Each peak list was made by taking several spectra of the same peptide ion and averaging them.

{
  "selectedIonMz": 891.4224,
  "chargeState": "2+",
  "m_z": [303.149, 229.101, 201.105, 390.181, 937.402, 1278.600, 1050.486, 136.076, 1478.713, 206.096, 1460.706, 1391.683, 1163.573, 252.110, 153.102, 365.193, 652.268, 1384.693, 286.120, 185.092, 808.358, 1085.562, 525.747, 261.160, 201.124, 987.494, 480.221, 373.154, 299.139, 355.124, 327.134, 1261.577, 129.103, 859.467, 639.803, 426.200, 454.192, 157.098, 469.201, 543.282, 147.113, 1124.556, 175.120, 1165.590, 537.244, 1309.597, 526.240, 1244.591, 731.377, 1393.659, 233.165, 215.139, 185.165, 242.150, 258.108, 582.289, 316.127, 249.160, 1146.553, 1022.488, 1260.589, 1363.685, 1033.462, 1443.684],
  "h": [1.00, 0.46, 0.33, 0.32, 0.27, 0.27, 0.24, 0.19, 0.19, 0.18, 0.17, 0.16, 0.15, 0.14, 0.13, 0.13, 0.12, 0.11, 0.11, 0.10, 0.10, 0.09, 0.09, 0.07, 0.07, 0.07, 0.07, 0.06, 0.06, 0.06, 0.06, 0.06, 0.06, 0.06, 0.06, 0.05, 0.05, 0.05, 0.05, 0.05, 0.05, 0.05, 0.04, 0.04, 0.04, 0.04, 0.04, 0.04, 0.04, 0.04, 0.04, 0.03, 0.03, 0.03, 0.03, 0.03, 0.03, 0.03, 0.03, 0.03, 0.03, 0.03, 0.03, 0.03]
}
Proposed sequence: NHLN(deam)GN(deam)GVEIIDISPMG
Estimated confidence: confident
Molecular formula: C75H120N20O28S
Calculated mass: 1780.8302 Da
Share of listed intensity explained: 39%
Bonds covered: 12 of 16
Protein's organism: Escherichia coli
Order not shown by the fragments: N1-H2, G7-V8, P15-G17
Assignments: 252.11 (b2), 286.12 (y3-H2O), 365.19 (b3), 373.15 (y4-H2O), 469.20 (b9++), 480.22 (b4), 525.75 (b10++), 526.24 (b10++ isotope), 537.24 (b5), 582.29 (b11++), 639.80 (b12++), 652.27 (b6), 808.36 (b8), 937.40 (b9), 1022.49 (a10), 1033.46 (b10-NH3), 1050.49 (b10), 1146.55 (b11-NH3), 1163.57 (b11), 1260.59 (b12-H2O), 1261.58 (b12-NH3), 1278.60 (b12), 1363.69 (a13), 1391.68 (b13), 1460.71 (b14-H2O), 1478.71 (b14)

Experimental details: The specimen is from Escherichia coli. MS/MS fragmentation: HCD.